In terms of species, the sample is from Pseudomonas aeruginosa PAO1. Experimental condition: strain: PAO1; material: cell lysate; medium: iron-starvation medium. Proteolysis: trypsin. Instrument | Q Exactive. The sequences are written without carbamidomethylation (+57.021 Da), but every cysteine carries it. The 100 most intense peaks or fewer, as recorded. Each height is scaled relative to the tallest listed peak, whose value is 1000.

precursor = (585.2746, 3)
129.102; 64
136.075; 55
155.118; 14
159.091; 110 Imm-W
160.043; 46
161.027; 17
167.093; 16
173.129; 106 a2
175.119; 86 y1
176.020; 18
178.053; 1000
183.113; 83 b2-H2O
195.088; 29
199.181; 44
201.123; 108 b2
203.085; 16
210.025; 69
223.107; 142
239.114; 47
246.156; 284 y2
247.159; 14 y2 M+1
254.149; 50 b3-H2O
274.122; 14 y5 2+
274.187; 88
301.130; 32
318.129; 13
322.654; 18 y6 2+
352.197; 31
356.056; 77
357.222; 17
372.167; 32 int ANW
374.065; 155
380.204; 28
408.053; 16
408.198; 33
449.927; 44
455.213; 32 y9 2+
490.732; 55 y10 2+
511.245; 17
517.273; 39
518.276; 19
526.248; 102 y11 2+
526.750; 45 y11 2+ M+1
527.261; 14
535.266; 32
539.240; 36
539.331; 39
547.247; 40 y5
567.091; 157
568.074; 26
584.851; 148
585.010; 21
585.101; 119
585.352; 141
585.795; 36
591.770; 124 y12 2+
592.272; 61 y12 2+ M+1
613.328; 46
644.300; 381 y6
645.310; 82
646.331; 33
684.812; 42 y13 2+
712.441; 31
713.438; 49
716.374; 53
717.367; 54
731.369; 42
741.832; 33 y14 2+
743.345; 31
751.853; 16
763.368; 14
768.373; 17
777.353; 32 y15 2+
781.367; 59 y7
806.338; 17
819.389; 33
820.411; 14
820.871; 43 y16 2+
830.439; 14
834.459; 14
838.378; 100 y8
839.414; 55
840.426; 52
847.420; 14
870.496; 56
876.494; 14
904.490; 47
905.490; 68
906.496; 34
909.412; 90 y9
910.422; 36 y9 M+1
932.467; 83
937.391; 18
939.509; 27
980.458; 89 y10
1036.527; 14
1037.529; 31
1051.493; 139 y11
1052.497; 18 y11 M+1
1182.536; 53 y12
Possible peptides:
1) LSANWMAAAGHPGEDAR 99%
Modifications: none
Formula: C74H112N24O24S
Mass error: +1.0 ppm
Bonds covered: 14 of 16
Organism: Pseudomonas aeruginosa